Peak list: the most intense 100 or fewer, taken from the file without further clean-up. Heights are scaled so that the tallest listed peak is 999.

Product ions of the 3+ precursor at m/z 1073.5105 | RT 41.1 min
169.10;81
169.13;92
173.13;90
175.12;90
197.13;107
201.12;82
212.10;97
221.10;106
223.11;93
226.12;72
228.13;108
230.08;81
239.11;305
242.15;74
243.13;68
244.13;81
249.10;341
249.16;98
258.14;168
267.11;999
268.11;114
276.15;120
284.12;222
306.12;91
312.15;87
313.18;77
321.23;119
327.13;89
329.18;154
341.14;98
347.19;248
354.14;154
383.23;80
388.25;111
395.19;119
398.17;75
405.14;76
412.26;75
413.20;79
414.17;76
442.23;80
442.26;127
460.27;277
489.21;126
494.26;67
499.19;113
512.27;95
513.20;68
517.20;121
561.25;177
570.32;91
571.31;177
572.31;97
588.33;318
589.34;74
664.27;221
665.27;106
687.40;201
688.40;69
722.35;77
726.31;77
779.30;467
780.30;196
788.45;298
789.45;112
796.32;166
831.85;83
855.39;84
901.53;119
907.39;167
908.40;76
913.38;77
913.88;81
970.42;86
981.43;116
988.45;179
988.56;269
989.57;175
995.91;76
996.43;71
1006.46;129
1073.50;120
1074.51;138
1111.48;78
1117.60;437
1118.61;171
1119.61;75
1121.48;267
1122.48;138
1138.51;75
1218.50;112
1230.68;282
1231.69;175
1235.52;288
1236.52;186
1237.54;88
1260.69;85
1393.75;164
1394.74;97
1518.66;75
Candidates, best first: {"HESYFDKVDNPADGSYYIESLTVQLAEK": 0.90}
Modified residues: none
Chemical formula: C144H212N34O50
Calculated monoisotopic mass: 3217.5092 Da
Precursor mass error: +0.2 ppm
Explained intensity: 80%
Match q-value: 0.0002
Protein's organism: Flavobacterium johnsoniae
Observed mass: 3217.510 Da
Residues the ladder does not order: H1-E2, P11-S15, E27-K28
Ions assigned:
ion	m/z
PA internal	169.10
SL-28 internal	173.13
SL internal	201.12
NP internal	212.10
VQ internal	228.13
DN internal	230.08
a2	239.11
QL internal	242.15
IE internal	243.13
DK internal	244.13
b2-18	249.10
y2-18	258.14
b2	267.11
b2 isotope	268.11
y2	276.15
PAD internal	284.12
QLA internal	313.18
YY internal	327.13
y3-18	329.18
PADG internal	341.14
y3	347.19
b3	354.14
SYF internal	398.17
SYY internal	414.17
QLAE internal	442.23
y4-18	442.26
y4	460.27
a4	489.21
b4-18	499.19
SYFD internal	513.20
b4	517.20
b9^2	561.25
y5-18	570.32
y5-17	571.31
y5-17 isotope	572.31
y5	588.33
y5 isotope	589.34
b5	664.27
b5 isotope	665.27
y6	687.40
y6 isotope	688.40
b6	779.30
b6 isotope	780.30
y7	788.45
y7 isotope	789.45
b15^2	831.85
y8	901.53
b7	907.39
b7 isotope	908.40
b16^2	913.38
b16^2 isotope	913.88
b8-18	988.45
y9	988.56
y9 isotope	989.57
b8	1006.46
precursor^3	1073.50
y10	1117.60
y10 isotope	1118.61
y10 2nd isotope	1119.61
b9	1121.48
b9 isotope	1122.48
b10-17	1218.50
y11	1230.68
y11 isotope	1231.69
b10	1235.52
b10 isotope	1236.52
b10 2nd isotope	1237.54
y12	1393.75
y12 isotope	1394.74

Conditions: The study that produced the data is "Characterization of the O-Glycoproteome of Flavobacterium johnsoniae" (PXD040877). Sample origin: Flavobacterium johnsoniae UW101. Sample details: strain: UW101; material: soluble fraction; extract: SDS-PAGE gel bands, trypsin digest. enzyme=trypsin. Measurements were performed with Orbitrap Fusion Lumos as the instrument.